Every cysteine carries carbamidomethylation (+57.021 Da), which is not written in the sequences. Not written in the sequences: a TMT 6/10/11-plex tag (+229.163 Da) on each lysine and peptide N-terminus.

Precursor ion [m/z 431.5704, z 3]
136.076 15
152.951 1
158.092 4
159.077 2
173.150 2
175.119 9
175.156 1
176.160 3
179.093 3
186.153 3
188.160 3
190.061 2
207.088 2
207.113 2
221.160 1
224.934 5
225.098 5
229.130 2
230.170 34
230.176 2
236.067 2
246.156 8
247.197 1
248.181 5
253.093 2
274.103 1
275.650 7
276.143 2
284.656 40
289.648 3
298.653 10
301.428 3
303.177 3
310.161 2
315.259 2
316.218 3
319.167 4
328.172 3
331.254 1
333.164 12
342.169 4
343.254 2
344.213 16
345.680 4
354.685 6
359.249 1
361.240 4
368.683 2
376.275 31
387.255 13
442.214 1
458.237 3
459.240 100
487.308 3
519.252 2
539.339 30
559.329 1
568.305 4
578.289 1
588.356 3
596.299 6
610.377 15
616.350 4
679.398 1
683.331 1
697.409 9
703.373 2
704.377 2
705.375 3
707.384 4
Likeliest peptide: NDHSAYK (confidence 0.99)
Elemental formula: C51[13C]8H91N13[15N]2O17
Calculated mass: 1291.6926 Da
Explained intensity: 63%
Peaks accounted for:
mz,ion
136.076,immonium Y
159.077,internal-SA
207.088,internal-HS-H2O
225.098,internal-HS
230.170,tag ion
253.093,internal-DH
289.648,b3-H2O++
298.653,b3++
316.218,a1
333.164,b4-H2O++
342.169,b4++
344.213,b1
359.249,y1-NH3
368.683,b5-H2O++
376.275,y1
442.214,b2-NH3
459.240,b2
539.339,y2
568.305,a3
578.289,b3-H2O
596.299,b3
610.377,y3
679.398,y4-H2O
683.331,b4
697.409,y4

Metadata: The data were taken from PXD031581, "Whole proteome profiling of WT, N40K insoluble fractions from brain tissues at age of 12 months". The sample was taken from Mus musculus. Hippocampus extracted with RIPA; insoluble pellet in 8 M urea/2% SDS, in-gel digestion, TMT labeling, basic pH RP-HPLC into 80 fractions, 2.5 h C18 nanoLC gradient, Q Exactive HF data-dependent MS/MS. Recorded for this sample: run type: fraction series; material: hippocampus; time: 12 months of age; extract: RIPA-insoluble fraction (8 M urea, 2% SDS); tmt mix: wild type and N40K transgenic; fraction: 35. The digest was prepared with trypsin. Acquired on Q Exactive HF with HCD.